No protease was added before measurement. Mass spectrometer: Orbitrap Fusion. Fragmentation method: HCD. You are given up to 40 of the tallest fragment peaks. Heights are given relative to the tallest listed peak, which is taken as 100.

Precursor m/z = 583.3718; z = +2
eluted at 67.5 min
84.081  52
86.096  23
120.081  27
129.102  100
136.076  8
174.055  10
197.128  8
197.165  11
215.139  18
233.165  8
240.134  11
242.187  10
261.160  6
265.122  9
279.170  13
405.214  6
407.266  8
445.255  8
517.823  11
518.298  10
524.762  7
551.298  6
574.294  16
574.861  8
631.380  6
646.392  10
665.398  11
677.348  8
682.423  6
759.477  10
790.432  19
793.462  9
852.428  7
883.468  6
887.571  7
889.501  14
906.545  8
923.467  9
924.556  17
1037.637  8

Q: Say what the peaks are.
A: Imm-K-NH3 (84.081); Imm-L/I (86.096); Imm-F (120.081); b(2)+ (242.187); y(2)-H2O+ (261.160); y(2)+ (279.170); FEK internal (405.214); y(3)+ (407.266); b(8)++ (517.823); b(4)+ (518.298); parent-NH3++ (574.861); b(5)+ (646.392); b(6)+ (759.477); b(7)+ (887.571); y(7)-H2O+ (906.545); y(7)+ (924.556); y(8)+ (1037.637)

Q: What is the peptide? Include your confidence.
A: KLFEKIKFL
ID confidence: 0.99
Close rivals: none found

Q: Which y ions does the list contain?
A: y2, y3, y7 and y8.

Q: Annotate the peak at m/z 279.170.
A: m/z: 279.170 | Ion: y(2)+ | Description: the last 2 residues (FL), charge 1+